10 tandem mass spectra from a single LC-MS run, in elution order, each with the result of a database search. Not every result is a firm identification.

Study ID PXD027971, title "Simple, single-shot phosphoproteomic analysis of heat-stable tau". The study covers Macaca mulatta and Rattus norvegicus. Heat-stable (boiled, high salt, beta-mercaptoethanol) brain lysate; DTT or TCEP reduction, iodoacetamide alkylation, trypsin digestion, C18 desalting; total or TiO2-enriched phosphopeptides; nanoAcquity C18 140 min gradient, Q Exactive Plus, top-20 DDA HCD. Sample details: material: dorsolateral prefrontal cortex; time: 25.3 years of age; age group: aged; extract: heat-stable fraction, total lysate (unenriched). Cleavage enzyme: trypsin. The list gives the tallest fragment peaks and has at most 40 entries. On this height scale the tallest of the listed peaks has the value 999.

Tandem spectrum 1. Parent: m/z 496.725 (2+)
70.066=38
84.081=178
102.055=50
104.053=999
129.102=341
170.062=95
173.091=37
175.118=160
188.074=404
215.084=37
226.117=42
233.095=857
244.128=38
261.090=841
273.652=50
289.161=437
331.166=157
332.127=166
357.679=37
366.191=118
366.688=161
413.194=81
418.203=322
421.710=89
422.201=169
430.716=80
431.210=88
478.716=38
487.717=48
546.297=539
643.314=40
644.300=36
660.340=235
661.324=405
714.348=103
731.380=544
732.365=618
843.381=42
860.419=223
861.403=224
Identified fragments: y1 +R at 175.118 | y2 +N at 289.161 | y3 +E at 418.203 | y4 +K at 546.297 | y4^2+ at 273.652 | y5 +N(+0.98) at 661.324 | y5^2+ at 331.166 | y6 +A at 732.365 | y6^2+ at 366.688 | y7 +E at 861.403 | y7^2+ at 431.210 | b2 +ME at 261.090 | b3 +A at 332.127 | y5-H2O at 643.314 | y5-NH3 at 644.300 | y6-H2O at 714.348 | y6-H2O^2+ at 357.679 | y7-H2O^2+ at 422.201 | a2 at 233.095 | prec-H2O^2+ at 487.717 | int(N(+0.98)K) at 244.128 | Imm-K-NH3 at 84.081 | Imm-E at 102.055 | Imm-M at 104.053
Best hit: MEAN(+0.98)KENR
P(correct): 0.99

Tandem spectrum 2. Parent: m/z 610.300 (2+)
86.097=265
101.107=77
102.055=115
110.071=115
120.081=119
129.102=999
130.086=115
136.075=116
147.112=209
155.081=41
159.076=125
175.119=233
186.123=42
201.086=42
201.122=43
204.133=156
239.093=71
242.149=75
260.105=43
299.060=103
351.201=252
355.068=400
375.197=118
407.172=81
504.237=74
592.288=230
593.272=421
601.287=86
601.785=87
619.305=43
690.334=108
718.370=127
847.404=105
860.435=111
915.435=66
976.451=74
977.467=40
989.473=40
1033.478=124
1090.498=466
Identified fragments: y1 +R at 175.119 | y3 +AE at 375.197 | y4 +E at 504.237 | y6 +TL at 718.370 | y7 +E at 847.404 | y8 +E at 976.451 | y9 +G at 1033.478 | y10 +G at 1090.498 | b2 +KG at 186.123 | b9 at 915.435 | a1 at 101.107 | prec-NH3^2+ at 601.287 | Imm-L/I at 86.097 | Imm-E at 102.055 | prec-NH3^2+ iso1 at 601.785
Best hit: KGGEETLEAER selected as M+1
P(correct): 0.99

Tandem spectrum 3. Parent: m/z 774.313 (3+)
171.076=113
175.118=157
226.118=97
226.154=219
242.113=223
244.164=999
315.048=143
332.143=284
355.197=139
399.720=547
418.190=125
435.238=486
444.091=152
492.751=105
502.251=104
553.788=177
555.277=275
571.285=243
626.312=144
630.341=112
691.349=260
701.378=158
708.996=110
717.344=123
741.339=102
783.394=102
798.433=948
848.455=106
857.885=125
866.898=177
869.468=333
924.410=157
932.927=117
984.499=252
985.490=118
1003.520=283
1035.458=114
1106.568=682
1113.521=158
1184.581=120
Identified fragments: y2 +PK at 244.164 | y4 +EE at 502.251 | y5 +K at 630.341 | y6 +A at 701.378 | y7 +P at 798.433 | y7^2+ at 399.720 | y8 +A at 869.468 | y8^2+ at 435.238 | y9 +D at 984.499 | y9^2+ at 492.751 | y10 +E at 1113.521 | y11 +A at 1184.581 | y2-H2O at 226.154 | y3-H2O at 355.197 | y13-H3PO4^2+ at 691.349 | y15-H3PO4^2+ at 783.394 | y16-H3PO4^2+ at 866.898 | b3-H2O at 242.113 | int(PAKEE) at 555.277
Best hit: ASTDNS(+79.97)PSS(+79.97)KAEDAPAKEEPK selected as M+2
P(correct): 0.65
Could also be: ASTDNS(+79.97)PS(+79.97)SKAEDAPAKEEPK selected as M+2 (prob. 0.10); AS(+79.97)TDN(+0.98)SPS(+79.97)SKAEDAPAKEEPK selected as M+1 (prob. 0.05)

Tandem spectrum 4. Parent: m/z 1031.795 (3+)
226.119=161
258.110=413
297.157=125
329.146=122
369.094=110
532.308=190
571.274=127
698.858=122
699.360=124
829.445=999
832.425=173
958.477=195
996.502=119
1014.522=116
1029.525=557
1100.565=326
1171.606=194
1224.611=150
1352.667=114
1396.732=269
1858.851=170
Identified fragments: y5 at 532.308 | y8 +PAE at 829.445 | y9 +E at 958.477 | y10 +A at 1029.525 | y11 +A at 1100.565 | y12 +A at 1171.606 | y14 +PQ at 1396.732 | y14^2+ at 698.858 | b3 +AEG at 258.110 | b4 +A at 329.146 | int(PQ) at 226.119 | int(PQA) at 297.157 | int(PKESE) at 571.274 | y14^2+ iso1 at 699.360
Best hit: AEGAATEEEGT(+79.97)PKESEPQAAAEPAEAKEGK selected as M+1
P(correct): 0.55
Could also be: AEGAATEEEGTPKES(+79.97)EPQAAAEPAEAKEGK selected as M+1 (prob. 0.25); AEGAAT(+79.97)EEEGTPKESEPQAAAEPAEAKEGK selected as M+1 (prob. 0.10)

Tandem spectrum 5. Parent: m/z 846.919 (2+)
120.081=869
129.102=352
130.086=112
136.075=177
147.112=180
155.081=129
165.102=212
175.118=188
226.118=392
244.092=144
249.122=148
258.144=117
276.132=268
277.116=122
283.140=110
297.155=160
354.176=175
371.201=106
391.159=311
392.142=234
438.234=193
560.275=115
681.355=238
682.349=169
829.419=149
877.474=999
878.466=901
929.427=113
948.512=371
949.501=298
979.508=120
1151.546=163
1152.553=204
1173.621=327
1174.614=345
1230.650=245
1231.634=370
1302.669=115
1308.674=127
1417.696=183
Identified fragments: y1 +K at 147.112 | y3 +YQ at 438.234 | y6 +GSV at 681.355 | y8 +PV at 877.474 | y9 +A at 948.512 | y11 +PQ(+0.98) at 1174.614 | y12 +G at 1231.634 | y13 +A at 1302.669 | y14 +D at 1417.696 | b2 +FQ at 276.132 | b3 +D at 391.159 | y1-H2O at 129.102 | y1-NH3 at 130.086 | y2-NH3 at 258.144 | int(GP) at 155.081 | int(AGP) at 226.118 | int(QD) at 244.092 | Imm-F at 120.081 | Imm-Y at 136.075
Best hit: FQDAGPQ(+0.98)APVGSVYQK
P(correct): 0.85

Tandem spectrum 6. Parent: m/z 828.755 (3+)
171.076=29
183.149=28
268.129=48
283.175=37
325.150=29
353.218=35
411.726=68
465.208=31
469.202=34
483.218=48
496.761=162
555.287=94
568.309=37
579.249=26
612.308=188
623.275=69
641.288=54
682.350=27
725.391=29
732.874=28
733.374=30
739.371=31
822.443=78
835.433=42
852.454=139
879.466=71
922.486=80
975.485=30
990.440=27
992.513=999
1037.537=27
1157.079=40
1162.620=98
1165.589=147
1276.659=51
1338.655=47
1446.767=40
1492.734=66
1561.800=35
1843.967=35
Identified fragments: y5 at 555.287 | y6 +G at 612.308 | y7 +I at 725.391 | y8 +P at 822.443 | y8^2+ at 411.726 | y9 +G at 879.466 | y10 +P(+15.99) at 992.513 | y10^2+ at 496.761 | y12 +GL at 1162.620 | y13 +N at 1276.659 | y15 +GL at 1446.767 | y16 +D at 1561.800 | y19 +PGK at 1843.967 | y19^2+ at 922.486 | y25^2+ at 1165.589 | b3 +GPP(+15.99) at 268.129 | b4 +G at 325.150 | b6 +SA at 483.218 | b8 +GT at 641.288 | b17 at 1492.734 | y10-NH3 at 975.485 | y25-NH3^2+ at 1157.079 | b6-H2O at 465.208 | b8-H2O at 623.275 | int(P(+15.99)G) at 171.076 | int(PGK) at 283.175 | int(PGKDGL) at 568.309
Best hit: GPP(+15.99)GSAGTPGKDGLNGLP(+15.99)GPIGP(+15.99)P(+15.99)GPR
P(correct): 0.35
Could also be: GPP(+15.99)GSAGTPGKDGLNGLP(+15.99)GPIGPP(+15.99)GP(+15.99)R (prob. 0.35)

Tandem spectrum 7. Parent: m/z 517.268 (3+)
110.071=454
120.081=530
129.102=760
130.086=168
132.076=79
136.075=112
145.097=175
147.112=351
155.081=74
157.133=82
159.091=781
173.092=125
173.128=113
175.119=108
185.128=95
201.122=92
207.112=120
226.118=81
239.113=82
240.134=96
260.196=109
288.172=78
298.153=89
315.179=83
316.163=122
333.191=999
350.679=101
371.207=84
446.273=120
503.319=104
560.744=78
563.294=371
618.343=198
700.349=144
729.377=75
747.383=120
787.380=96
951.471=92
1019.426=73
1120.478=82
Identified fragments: y1 +K at 147.112 | y2 +L at 260.196 | y5 +GSV at 503.319 | y6 +D at 618.343 | y7 +E at 747.383 | y9 +GF at 951.471 | y1-H2O at 129.102 | y1-NH3 at 130.086 | y7-H2O at 729.377 | int(KLGF) at 446.273 | Imm-F at 120.081
Best hit: NQDKLGFEDGSVLK
P(correct): 0.90

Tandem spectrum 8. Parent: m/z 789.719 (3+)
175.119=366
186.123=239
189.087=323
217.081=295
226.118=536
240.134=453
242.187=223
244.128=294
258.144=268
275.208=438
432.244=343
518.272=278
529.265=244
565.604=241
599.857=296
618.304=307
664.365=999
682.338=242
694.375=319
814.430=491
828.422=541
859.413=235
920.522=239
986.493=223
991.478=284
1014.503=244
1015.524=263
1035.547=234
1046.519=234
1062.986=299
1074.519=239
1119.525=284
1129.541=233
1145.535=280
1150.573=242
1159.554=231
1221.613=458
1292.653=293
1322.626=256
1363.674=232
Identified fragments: b3^2+ +LRT at 186.123 | b8 at 828.422 | b9 +Y at 991.478 | y2-NH3 at 244.128 | y9-NH3 at 1145.535 | b10-H2O at 1074.519
Best hit: LRTEGDGVYTLNN(+0.98)EKQWTNK
P(correct): 0.15
Could also be: LRTEGDGVYTLNNEKQ(+0.98)WTNK (prob. 0.10); LRTEGDGVYTLNNEKQWTN(+0.98)K (prob. 0.10); LRTEGDGVYTLN(+0.98)NEKQWTNK (prob. 0.10)

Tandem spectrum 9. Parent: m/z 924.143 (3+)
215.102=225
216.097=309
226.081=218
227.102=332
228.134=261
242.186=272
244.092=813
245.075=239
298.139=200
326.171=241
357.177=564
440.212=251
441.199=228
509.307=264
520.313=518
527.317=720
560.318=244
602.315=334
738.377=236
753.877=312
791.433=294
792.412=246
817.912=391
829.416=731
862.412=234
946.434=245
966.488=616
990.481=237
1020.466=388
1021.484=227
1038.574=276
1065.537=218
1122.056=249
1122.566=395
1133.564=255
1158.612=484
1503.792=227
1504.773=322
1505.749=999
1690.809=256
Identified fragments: y4 at 560.318 | y7 +GPD at 829.416 | y8 +H at 966.488 | y9 +V at 1065.537 | y13 at 1505.749 | y15 +NA at 1690.809 | y20^2+ at 1122.056 | b2 +VD at 215.102 | b5 +IKA at 527.317 | y2-H2O at 242.186 | b5-H2O at 509.307 | int(APE) at 298.139 | int(PEV) at 326.171 | int(PEVN) at 440.212 | int(PEVD) at 441.199 | y20^2+ iso1 at 1122.566
Best hit: VDIKAPEVNLNAPEVDVHGPDWNLK selected as M+1
P(correct): 0.90

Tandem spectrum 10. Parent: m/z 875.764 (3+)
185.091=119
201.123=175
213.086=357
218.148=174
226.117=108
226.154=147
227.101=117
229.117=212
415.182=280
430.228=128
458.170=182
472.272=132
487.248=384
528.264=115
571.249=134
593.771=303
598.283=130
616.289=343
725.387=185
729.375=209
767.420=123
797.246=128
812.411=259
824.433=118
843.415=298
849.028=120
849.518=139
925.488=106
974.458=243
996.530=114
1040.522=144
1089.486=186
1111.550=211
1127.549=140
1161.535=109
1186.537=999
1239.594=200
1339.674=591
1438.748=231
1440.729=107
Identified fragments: y2 +AK at 218.148 | y4 +PD at 430.228 | y5 +G at 487.248 | y6 +E at 616.289 | y7 +I at 729.375 | y8 +N at 843.415 | y9 +M at 974.458 | y10 +D at 1089.486 | y11 +P at 1186.537 | y11^2+ at 593.771 | b4 at 415.182 | b5 +I at 528.264 | b10 at 996.530 | b11 +D at 1111.550 | b13 +ID at 1339.674 | b14 +V at 1438.748 | b24^2+ at 1239.594 | y2-NH3 at 201.123 | y6-H2O at 598.283 | int(PD-CO) at 185.091 | int(PD) at 213.086 | int(PK) at 226.154 | int(DL) at 229.117 | int(PDMN) at 458.170 | int(PDMNI) at 571.249
Best hit: ADLDISGPKVDIDVPDMNIEGPDAK selected as M+1
P(correct): 0.99